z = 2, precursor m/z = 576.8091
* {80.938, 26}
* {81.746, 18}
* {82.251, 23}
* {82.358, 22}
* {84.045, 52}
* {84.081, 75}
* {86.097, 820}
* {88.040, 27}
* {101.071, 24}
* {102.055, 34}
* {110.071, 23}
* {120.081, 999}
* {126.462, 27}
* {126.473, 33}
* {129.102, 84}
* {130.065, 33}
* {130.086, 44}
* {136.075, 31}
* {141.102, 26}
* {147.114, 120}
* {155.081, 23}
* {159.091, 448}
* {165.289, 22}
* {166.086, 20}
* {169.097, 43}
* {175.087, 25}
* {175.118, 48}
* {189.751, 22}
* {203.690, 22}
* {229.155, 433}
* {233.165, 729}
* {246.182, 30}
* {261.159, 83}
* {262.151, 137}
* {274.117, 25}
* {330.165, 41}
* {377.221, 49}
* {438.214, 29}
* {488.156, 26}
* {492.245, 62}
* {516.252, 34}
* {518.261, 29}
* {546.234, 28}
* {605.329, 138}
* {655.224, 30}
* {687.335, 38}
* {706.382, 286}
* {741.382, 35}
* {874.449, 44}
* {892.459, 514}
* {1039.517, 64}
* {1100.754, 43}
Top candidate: LFWTLDMVK [99%]
Mods: none
Precursor error: -1.1 ppm
Share of listed intensity explained: 83%
Bond coverage: 8 of 8
Source protein: CPAF-like PDZ domain-containing protein (SMACR_03039, A0A8S8ZQZ6)
Annotation:
147.114	y1
246.182	y2
377.221	y3
492.245	y4
605.329	y5
706.382	y6
892.459	y7
1039.517	y8
261.159	b2
129.102	y1-H2O
130.086	y1-NH3
229.155	y2-NH3
874.449	y7-H2O
438.214	y7-NH3(2+)
233.165	a2
330.165	int TLD
84.081	immonium K-NH3
86.097	immonium L/I
88.040	immonium D
120.081	immonium F
159.091	immonium W

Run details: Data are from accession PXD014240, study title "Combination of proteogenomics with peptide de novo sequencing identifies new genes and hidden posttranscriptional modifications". Taxon: Sordaria macrospora. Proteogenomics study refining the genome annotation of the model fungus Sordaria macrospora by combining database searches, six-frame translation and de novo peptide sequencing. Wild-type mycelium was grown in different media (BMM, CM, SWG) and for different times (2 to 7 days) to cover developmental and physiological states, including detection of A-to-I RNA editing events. Sample conditions: strain: R19027 (wild type); genotype: wild type; genome: PRJNA391581; material: mycelium; time: 7 days; medium: BMM liquid medium; method: trypsin digestion, pH 8. Enzymatic digestion was performed using trypsin.